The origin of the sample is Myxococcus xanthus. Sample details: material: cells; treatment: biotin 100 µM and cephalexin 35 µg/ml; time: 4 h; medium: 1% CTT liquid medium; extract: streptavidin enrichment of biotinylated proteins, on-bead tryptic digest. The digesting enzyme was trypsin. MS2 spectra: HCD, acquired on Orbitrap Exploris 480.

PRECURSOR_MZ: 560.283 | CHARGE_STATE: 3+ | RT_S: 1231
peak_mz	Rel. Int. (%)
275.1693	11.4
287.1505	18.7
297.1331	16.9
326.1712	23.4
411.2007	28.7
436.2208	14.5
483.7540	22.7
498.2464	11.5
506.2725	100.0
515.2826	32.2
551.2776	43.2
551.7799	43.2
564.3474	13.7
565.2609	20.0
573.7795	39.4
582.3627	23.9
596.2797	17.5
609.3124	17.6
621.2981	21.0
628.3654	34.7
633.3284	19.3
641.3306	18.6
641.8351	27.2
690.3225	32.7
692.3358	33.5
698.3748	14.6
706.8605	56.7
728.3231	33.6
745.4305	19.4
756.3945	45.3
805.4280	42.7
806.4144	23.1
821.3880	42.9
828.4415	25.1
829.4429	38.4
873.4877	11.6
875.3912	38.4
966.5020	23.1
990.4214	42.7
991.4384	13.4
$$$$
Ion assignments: y5 (609.3124) | y7 +PD (821.3880) | y7^2+ (411.2007) | y10^2+ +PLD (573.7795) | y10-17^2+ (565.2609)
Best match: AGGAYLPLDPDHPAER, probability 0.55 / other, probability 0.45